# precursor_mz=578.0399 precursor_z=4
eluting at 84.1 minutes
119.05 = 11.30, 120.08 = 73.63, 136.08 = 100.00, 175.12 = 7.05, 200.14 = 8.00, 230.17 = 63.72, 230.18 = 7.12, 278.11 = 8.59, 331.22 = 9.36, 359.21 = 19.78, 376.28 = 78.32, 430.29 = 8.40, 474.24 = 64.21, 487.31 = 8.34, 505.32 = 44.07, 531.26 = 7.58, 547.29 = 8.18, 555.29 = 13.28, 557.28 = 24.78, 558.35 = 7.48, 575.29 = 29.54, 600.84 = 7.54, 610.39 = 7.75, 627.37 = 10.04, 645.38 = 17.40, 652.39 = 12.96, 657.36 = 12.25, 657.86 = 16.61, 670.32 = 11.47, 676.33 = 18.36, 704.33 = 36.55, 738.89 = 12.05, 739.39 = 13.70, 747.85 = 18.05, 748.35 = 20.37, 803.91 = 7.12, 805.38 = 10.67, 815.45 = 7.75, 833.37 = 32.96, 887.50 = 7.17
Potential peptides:
1. (tmt)-EDTEEYNLRDYFEK(tmt) [almost certain, 99%]
PTMs: a TMT 6/10/11-plex tag on the N-terminus and a TMT 6/10/11-plex tag on K14; Formula: C97[13C]8H155N21[15N]2O35; Calculated monoisotopic mass: 2308.1265 Da; Share of listed intensity explained: 84%
Ion assignments: imm. Y = 136.08; y1 = 376.28; imm. F = 120.08; b2 = 474.24; whole tag = 230.17; y2 = 505.32; b4 = 704.33; b5 = 833.37; b3 = 575.29; b3-H2O = 557.28; b10²⁺+i = 748.35; b1 = 359.21; a4 = 676.33; b10²⁺ = 747.85; y8²⁺+i = 657.86; y9²⁺+i = 739.39; y3 = 652.39; y8²⁺ = 657.36; y9²⁺ = 738.89; a5 = 805.38; a1 = 331.22; int YN = 278.11; y2-H2O = 487.31; a3 = 547.29; y4 = 815.45

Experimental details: The sample originates from Homo sapiens. The sample: run type: fraction series; material: cells; fraction: 3. Digestion was done with trypsin. Instrument used: Q Exactive HF. Fragmentation used: HCD.